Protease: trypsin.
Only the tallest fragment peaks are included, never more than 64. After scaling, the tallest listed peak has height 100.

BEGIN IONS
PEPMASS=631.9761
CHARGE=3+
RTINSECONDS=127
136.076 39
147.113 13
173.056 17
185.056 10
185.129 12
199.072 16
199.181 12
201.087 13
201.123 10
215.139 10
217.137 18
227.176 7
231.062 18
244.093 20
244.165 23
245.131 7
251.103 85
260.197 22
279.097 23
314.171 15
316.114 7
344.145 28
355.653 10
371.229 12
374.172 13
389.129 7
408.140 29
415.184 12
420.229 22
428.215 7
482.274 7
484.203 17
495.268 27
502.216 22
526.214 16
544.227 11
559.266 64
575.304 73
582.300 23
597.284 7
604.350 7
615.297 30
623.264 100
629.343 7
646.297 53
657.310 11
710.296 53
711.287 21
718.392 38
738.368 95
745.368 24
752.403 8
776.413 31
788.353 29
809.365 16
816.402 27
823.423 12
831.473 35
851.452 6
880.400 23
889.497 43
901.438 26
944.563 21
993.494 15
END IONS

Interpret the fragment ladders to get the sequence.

A precursor at m/z 631.9761 with charge 3+ means a neutral mass of 1892.906 Da.

y ions, from the C-terminus, starting at water plus a proton (19.018):
y 526.214: +507.196 = an unassigned stretch
y 623.264: +97.050 = P
y 710.296: +87.032 = S
y 809.365: +99.069 = V
y 880.400: +71.035 = A
y 993.494: +113.094 = L/I
Remainder from the last y ion to MH+: 900.42 = an unassigned stretch

The b ions, taken from the N-terminus, build up from a proton (1.007):
b2 231.062: +230.055 = perhaps D + D
b3 344.145: +113.083 = L/I
b4 415.184: +71.039 = A
b5 544.227: +129.043 = E
b6 657.310: +113.083 = L/I
b7 788.353: +131.043 = M
b8 901.438: +113.085 = L/I

Partial sequence: [gap 230.055]LAELMLLAVSP[gap 507.196]. Any L could be I.

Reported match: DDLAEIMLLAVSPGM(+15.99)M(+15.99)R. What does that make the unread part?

- DD: calculated 230.054, observed 230.055
- GM(+15.99)M(+15.99)R: calculated 507.193, observed 507.196
Whole peptide: calculated 1892.905 Da, measured 1892.906.

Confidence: firm, 98%
Fragment assignments:
526.214 → y4
623.264 → y5
710.296 → y6
355.653 → y6 2+
809.365 → y7
880.400 → y8
993.494 → y9
231.062 → b2
344.145 → b3
415.184 → b4
544.227 → b5
657.310 → b6
788.353 → b7
901.438 → b8
559.266 → y5-CH4SO
646.297 → y6-CH4SO
745.368 → y7-CH4SO
816.402 → y8-CH4SO
823.423 → y15-H2O 2+
314.171 → LAE internal
371.229 → LAVS internal
Probably mixed in: LGDTDLIAEVEHDYTIYGEELK/4 at m/z 631.56, with y1 147.113, y2 260.197, b5 502.216, y5 575.304, b6 615.297, y6 738.368, y7 851.452